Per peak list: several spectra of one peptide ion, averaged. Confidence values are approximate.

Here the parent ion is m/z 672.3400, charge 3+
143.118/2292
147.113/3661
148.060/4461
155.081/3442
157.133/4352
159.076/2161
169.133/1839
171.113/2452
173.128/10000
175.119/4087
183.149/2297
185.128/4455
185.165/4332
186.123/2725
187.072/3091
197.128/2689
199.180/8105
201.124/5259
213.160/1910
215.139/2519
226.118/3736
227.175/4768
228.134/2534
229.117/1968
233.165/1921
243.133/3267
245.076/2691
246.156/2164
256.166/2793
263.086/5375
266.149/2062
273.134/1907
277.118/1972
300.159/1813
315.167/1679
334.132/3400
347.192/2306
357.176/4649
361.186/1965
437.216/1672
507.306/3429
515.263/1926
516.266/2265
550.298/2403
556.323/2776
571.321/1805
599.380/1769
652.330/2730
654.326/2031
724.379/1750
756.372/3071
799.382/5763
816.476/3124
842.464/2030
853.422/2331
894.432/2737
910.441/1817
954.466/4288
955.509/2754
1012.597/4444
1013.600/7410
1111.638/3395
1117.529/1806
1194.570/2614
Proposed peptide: ILF[Deamidated]EGFITAC[Carbamidomethyl]QHHIAEK
Reliability: good, 90%
Other candidates: none
Formula: C92H139N23O26S; Matched intensity: 13%; From protein: Gamma-glutamyl-gamma-aminobutyrate hydrolase PuuD (puuD, P76038); Protein positions: 235-251; Protein's organism: Escherichia coli; Order not shown by the fragments: F3-E4, G5-F6, T8-I14, A15-E16
Annotated peaks:
* 199.180 = a2
* 227.175 = b2
* 147.113 = y1
* 756.372 = y13++
* 1194.570 = y10
* 347.192 = y3
* 654.326 = y11++

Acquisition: The sample derives from Escherichia coli. Ions fragmented via HCD.